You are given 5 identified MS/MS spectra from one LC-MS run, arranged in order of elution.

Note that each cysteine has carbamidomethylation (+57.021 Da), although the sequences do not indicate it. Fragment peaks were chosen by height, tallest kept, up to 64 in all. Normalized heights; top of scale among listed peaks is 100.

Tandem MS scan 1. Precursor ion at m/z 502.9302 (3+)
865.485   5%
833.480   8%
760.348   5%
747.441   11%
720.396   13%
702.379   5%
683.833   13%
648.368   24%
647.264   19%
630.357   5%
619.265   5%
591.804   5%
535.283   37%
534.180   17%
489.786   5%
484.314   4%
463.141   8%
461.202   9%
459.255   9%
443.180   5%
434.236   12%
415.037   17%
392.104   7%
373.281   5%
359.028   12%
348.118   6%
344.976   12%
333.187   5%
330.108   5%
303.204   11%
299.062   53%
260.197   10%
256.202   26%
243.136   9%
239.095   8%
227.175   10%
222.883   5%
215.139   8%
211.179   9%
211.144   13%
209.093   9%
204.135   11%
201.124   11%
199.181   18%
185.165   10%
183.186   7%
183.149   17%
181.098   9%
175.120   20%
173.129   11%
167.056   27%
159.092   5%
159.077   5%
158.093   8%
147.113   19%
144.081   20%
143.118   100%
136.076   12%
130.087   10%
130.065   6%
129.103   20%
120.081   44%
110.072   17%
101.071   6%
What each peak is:
| m/z | ion |
|---|---|
| 175.12 | y1+ +R |
| 333.19 | y3+ +TG |
| 434.24 | y4+ +T |
| 535.28 | y5+ +T |
| 648.37 | y6+ +L |
| 747.44 | y7+ +V |
| 392.10 | b3+ +CCA |
| 463.14 | b4+ +A |
| 534.18 | b5+ +A |
| 647.26 | b6+ +I |
| 760.35 | b7+ +I |
| 158.09 | y1-NH3+ |
| 630.36 | y6-H2O+ |
| 619.27 | a6+ |
Putative peptide: CCAAAIIVLTTTGR
Match confidence: near certain, 99%
Formula: C62H111N19O20S2
From protein: Pyruvate kinase PKLR (PKLR, P30613)
Precursor neutral mass: 1505.769 Da

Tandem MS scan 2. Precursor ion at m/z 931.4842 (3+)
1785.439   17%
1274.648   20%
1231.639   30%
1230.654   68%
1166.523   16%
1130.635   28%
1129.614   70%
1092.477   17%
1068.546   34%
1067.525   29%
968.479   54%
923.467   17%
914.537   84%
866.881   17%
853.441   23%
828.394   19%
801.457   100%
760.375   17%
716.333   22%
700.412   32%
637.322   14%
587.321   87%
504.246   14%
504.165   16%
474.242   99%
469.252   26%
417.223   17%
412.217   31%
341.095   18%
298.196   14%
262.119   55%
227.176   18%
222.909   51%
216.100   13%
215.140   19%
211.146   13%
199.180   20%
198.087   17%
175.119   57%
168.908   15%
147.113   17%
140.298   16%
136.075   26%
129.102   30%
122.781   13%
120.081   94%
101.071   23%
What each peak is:
| m/z | ion |
|---|---|
| 175.12 | y1+ +R |
| 417.22 | y4+ +GNA |
| 474.24 | y5+ +G |
| 587.32 | y6+ +L |
| 700.41 | y7+ +L |
| 801.46 | y8+ +T |
| 914.54 | y9+ +L |
| 1129.61 | y11+ +SQ |
| 760.38 | b8+ |
| 716.33 | b15-NH3++ |
| 412.22 | int(PSVQ) |
| 101.07 | imm(Q) |
Putative peptide: GPGPSVQHTTLNGDSLTSQLTLLGGNAR as its M+1 isotope
Match confidence: very likely, 90%
Formula: C117H195N37O42
From protein: Caspase recruitment domain-containing protein 11 (CARD11, Q9BXL7)
Precursor neutral mass: 2791.431 Da (M+1 peak)

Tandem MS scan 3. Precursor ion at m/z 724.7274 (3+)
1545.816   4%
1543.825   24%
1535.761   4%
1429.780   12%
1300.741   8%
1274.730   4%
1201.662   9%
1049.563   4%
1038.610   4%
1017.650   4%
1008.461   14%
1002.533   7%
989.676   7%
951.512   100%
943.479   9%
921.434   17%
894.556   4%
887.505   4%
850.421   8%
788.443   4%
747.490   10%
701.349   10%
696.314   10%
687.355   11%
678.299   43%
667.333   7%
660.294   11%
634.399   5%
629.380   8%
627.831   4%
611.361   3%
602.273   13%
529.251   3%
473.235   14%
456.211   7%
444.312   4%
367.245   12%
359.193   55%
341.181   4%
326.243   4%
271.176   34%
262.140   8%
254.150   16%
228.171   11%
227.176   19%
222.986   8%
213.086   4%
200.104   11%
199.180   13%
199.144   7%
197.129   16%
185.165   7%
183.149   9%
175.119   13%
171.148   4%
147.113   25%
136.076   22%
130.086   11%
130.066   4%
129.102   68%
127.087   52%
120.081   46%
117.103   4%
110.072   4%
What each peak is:
| m/z | ion |
|---|---|
| 147.11 | y1+ +K |
| 262.14 | y2+ +D |
| 359.19 | y3+ +P |
| 473.24 | y4+ +N |
| 602.27 | y5+ +E |
| 701.35 | y6+ +V |
| 921.43 | y8+ +GY |
| 1008.46 | y9+ +S |
| 1535.76 | y14+ |
| 951.51 | y17++ +PIR |
| 271.18 | b2+ +[Carbamyl]-VK |
| 1017.65 | b9+ |
| 129.10 | y1-H2O+ |
| 130.09 | y1-NH3+ |
| 341.18 | y3-H2O+ |
| 456.21 | y4-NH3+ |
| 254.15 | b2-NH3+ |
| 127.09 | b2-H2O++ |
| 213.09 | int(PD) |
| 367.25 | int(PIR) |
| 634.40 | int(PIRPIG) |
| 120.08 | imm(F) |
| 136.08 | imm(Y) |
Putative peptide: [Carbamyl]-VKPIRPIGIFSGYVENPDK
Match confidence: very likely, 90%
Formula: C100H158N26O28
From protein: Acyl-coenzyme A synthetase ACSM2B, mitochondrial (ACSM2B, Q68CK6)
Precursor neutral mass: 2171.160 Da

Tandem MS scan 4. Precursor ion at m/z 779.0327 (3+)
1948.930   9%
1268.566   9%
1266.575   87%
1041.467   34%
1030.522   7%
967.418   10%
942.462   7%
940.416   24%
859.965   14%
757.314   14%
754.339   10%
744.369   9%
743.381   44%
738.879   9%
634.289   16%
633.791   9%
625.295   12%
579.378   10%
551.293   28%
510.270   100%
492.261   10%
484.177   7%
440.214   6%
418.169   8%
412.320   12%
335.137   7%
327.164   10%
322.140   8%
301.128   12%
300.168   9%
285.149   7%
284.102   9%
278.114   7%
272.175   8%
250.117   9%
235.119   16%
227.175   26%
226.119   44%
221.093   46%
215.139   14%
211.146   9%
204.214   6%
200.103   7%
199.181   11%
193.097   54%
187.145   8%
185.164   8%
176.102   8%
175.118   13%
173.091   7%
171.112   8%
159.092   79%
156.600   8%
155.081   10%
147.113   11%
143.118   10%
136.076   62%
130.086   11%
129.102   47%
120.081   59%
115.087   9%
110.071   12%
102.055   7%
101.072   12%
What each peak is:
| m/z | ion |
|---|---|
| 147.11 | y1+ +K |
| 510.27 | y4+ +PHE |
| 625.30 | y5+ +D |
| 754.34 | y6+ +E |
| 940.42 | y7+ +W |
| 1041.47 | y8+ +T |
| 1266.58 | y10+ +PQ |
| 633.79 | y10++ |
| 221.09 | b2+ +GY |
| 129.10 | y1-H2O+ |
| 130.09 | y1-NH3+ |
| 492.26 | y4-H2O+ |
| 193.10 | a2+ |
| 187.15 | int(TL-CO) |
| 211.15 | int(LP) |
| 215.14 | int(TL) |
| 226.12 | int(PQ) |
| 235.12 | int(PH) |
| 250.12 | int(NY-CO) |
| 278.11 | int(NY) |
| 301.13 | int(WN) |
| 322.14 | int(YGT) |
| 327.16 | int(PQT) |
| 335.14 | int(NYG) |
| 757.31 | int(PQTWED) |
| 101.07 | imm(Q) |
| 102.06 | imm(E) |
| 110.07 | imm(H) |
| 136.08 | imm(Y) |
| 159.09 | imm(W) |
| 634.29 | y10++ iso1 |
Putative peptide: GYIWNYGTLPQTWEDPHEK as its M+1 isotope
Match confidence: very likely, 90%
Formula: C109H148N26O32
From protein: Inorganic pyrophosphatase 2, mitochondrial (PPA2, Q9H2U2)
Precursor neutral mass: 2334.076 Da (M+1 peak)

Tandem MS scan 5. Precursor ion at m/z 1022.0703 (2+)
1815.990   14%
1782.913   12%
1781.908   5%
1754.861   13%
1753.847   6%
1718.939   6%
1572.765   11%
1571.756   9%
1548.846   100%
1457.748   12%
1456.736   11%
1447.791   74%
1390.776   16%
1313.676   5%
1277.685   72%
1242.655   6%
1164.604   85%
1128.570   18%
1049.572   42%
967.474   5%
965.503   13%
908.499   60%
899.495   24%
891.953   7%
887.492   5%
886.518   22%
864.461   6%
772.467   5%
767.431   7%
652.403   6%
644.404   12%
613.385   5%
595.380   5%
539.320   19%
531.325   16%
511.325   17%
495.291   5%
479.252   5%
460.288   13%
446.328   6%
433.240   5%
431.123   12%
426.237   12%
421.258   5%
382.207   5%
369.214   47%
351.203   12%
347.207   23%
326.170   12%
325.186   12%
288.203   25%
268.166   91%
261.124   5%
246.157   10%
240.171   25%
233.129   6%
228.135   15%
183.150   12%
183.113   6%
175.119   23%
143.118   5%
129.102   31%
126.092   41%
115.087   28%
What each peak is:
| m/z | ion |
|---|---|
| 175.12 | y1+ +R |
| 246.16 | y2+ +A |
| 347.21 | y3+ +T |
| 460.29 | y4+ +L |
| 531.33 | y5+ +A |
| 644.40 | y6+ +L |
| 772.47 | y7+ +Q |
| 886.52 | y8+ +N |
| 1049.57 | y9+ +Y |
| 1164.60 | y10+ +D |
| 1277.69 | y11+ +I |
| 1390.78 | y12+ +L |
| 1447.79 | y13+ +G |
| 1548.85 | y14+ +T |
| 1718.94 | y15+ +K[Acetyl] |
| 1815.99 | y16+ +P |
| 908.50 | y16++ |
| 228.14 | b2+ +LN |
| 325.19 | b3+ +P |
| 495.29 | b4+ +K[Acetyl] |
| 899.50 | b16++ |
| 240.17 | int(PK[Acetyl]-CO) |
| 268.17 | int(PK[Acetyl]) |
| 351.20 | int(PK[Acetyl]T-H2O) |
| 369.21 | int(PK[Acetyl]T) |
| 382.21 | int(NPK[Acetyl]) |
| 426.24 | int(PK[Acetyl]TG) |
| 539.32 | int(PK[Acetyl]TGL) |
| 652.40 | int(PK[Acetyl]TGLI) |
| 126.09 | imm(K(ac)-NH3) |
| 143.12 | imm(K(ac)) |
Putative peptide: LNPK[Acetyl]TGLIDYNQLALTAR
Match confidence: near certain, 98%
Formula: C91H151N25O28
From protein: Serine hydroxymethyltransferase, mitochondrial (SHMT2, P34897)
Precursor neutral mass: 2042.126 Da
Probably co-isolated: MKPLDGSALYTGSALDFVR (2+), giving y3+ 421.26, y8+ 864.46, y9+ 965.50, y10+ 1128.57, y14+ 1456.74, y17+ 1781.91

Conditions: The biological material was derived from Homo sapiens. Recorded for this sample: material: liver tissue; method: LC-MS/MS, Q Exactive HF. Proteolysis was carried out with trypsin. Which fragmentation method? HCD.